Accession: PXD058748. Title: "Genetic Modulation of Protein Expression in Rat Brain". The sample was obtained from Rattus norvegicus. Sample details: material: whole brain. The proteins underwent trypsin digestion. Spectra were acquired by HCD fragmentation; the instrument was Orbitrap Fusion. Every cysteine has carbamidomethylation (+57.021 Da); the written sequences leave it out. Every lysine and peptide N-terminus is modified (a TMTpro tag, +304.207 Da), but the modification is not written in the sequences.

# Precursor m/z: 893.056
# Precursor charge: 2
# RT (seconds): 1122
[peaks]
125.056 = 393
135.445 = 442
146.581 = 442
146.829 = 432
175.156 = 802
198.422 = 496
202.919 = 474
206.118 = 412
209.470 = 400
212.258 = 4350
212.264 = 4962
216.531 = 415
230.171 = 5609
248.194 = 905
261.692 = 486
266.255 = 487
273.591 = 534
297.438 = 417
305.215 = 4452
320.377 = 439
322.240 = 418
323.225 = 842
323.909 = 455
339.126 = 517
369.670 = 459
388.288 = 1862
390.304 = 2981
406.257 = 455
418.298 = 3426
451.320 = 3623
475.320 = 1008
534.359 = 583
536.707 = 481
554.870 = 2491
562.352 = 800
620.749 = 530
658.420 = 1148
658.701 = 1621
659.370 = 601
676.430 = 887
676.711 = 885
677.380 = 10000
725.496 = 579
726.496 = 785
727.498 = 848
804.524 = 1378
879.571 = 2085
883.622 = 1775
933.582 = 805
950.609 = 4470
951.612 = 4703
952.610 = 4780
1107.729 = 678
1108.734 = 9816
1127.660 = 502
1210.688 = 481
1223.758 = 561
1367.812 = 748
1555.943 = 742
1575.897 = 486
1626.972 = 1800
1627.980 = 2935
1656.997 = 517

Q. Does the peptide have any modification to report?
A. No, none.

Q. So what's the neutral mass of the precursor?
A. The neutral mass is 1784.097 Da, from (m/z − 1.00728) × 2.

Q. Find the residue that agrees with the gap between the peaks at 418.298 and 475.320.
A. The gap comes to 57.022. The residue that fits is glycine (G), residue mass 57.021.

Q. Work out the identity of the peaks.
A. 451.320 [y1], 883.622 [y2], 1108.734 [y4], 554.870 [y4^2], 1223.758 [y5], 1367.812 [y7], 418.298 [b1], 475.320 [b2], 562.352 [b3], 677.380 [b4], 659.370 [b4-H2O], 390.304 [a1], 534.359 [a3], 658.420 [int(PQK)], 305.215 [intact tag]

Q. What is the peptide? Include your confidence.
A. LGSDPQKK (confidence 95%)

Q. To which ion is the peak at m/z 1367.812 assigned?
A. m/z 1367.812 = y7; the last 7 residues (GSDPQKK), charge 1+.

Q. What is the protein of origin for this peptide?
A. Cytosolic non-specific dipeptidase (Cndp2, Q6Q0N1), residues 85 to 92.